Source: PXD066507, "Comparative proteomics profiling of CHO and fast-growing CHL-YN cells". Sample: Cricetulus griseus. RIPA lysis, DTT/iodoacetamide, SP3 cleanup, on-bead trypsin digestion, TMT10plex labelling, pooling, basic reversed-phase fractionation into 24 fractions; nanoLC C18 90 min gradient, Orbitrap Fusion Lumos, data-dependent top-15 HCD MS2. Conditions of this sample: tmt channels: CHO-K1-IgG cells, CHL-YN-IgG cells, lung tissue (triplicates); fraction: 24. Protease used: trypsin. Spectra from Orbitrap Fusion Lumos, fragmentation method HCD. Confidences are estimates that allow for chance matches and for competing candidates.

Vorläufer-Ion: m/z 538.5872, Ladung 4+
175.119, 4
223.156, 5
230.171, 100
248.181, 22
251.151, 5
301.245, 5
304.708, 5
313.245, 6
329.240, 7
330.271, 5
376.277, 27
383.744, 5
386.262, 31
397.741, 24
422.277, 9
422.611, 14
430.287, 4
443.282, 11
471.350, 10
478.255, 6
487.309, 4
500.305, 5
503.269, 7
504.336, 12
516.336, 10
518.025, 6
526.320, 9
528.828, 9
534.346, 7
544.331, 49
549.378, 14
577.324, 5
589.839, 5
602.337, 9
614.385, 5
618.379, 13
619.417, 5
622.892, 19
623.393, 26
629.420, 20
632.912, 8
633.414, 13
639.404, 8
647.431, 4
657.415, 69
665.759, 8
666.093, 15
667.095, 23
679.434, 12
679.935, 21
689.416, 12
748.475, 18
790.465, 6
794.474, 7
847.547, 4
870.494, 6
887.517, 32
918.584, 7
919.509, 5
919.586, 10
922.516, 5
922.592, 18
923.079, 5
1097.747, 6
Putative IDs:
* (+229.16)-GVGTLHLK(+229.16)PTANQK(+229.16) (prob. 0.99)
Formula: C88[13C]12H170N23[15N]3O25; Error: +2.5 ppm; Matched intensity: 63%; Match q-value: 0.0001; Order taken from the database: G1-V2
Interpreted peaks:
175.119, 4 unassigned
223.156, 5 internal LH-CO
230.171, 100 intact tag
248.181, 22 unassigned
251.151, 5 internal LH
301.245, 5 unassigned
304.708, 5 unassigned
313.245, 6 unassigned
329.240, 7 unassigned
330.271, 5 unassigned
376.277, 27 y1
383.744, 5 unassigned
386.262, 31 b2
397.741, 24 b6^2
422.277, 9 b8^3
422.611, 14 unassigned
430.287, 4 unassigned
443.282, 11 b3
471.350, 10 internal LK(+229.16)
478.255, 6 unassigned
487.309, 4 y2-NH3
500.305, 5 unassigned
503.269, 7 unassigned
504.336, 12 y2
516.336, 10 a4
518.025, 6 unassigned
526.320, 9 b4-H2O
528.828, 9 unassigned
534.346, 7 unassigned
544.331, 49 b4
549.378, 14 unassigned
577.324, 5 unassigned
589.839, 5 unassigned
602.337, 9 unassigned
614.385, 5 unassigned
618.379, 13 y3
619.417, 5 unassigned
622.892, 19 y7^2
623.393, 26 y7^2+i
629.420, 20 a5
632.912, 8 b8^2
633.414, 13 unassigned
639.404, 8 b5-H2O
647.431, 4 unassigned
657.415, 69 b5
665.759, 8 unassigned
666.093, 15 unassigned
667.095, 23 unassigned
679.434, 12 y8^2
679.935, 21 unassigned
689.416, 12 y4
748.475, 18 unassigned
790.465, 6 y5
794.474, 7 b6
847.547, 4 unassigned
870.494, 6 y6-NH3
887.517, 32 y6
918.584, 7 unassigned
919.509, 5 unassigned
919.586, 10 unassigned
922.516, 5 unassigned
922.592, 18 unassigned
923.079, 5 unassigned
1097.747, 6 unassigned